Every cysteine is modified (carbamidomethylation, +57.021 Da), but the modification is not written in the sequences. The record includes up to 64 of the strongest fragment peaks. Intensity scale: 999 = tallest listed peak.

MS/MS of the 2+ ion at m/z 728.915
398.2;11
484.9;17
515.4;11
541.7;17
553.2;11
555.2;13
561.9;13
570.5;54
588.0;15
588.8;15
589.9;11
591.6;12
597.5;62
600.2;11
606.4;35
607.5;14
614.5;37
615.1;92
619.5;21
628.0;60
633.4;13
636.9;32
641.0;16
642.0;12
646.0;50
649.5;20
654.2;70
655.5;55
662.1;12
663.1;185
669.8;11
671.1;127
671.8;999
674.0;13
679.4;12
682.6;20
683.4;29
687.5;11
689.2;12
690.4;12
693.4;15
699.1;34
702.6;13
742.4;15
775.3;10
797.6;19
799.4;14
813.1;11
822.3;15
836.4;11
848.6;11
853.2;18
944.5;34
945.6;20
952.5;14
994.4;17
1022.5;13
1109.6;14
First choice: DGLARGIREASKAL, probability 99%
Modifications: none
Elemental formula: C61H109N21O20
Bond coverage: 4 of 13
What each peak is:
  628.0 b12++
  671.8 y13++
  683.4 b7
  944.5 y9
  945.6 y9 13C

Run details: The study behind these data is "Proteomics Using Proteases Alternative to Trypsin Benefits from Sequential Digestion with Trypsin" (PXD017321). The sample was taken from Schizosaccharomyces pombe OY26. Recorded for this sample: strain: oy26; material: whole cell lysate; extract: in-gel digest with AspN. The protease here was Asp-N. The peptide ions were fragmented by CID; the mass spectrometer was LTQ Orbitrap Elite. The fragment scans are low resolution (about ±0.5 m/z).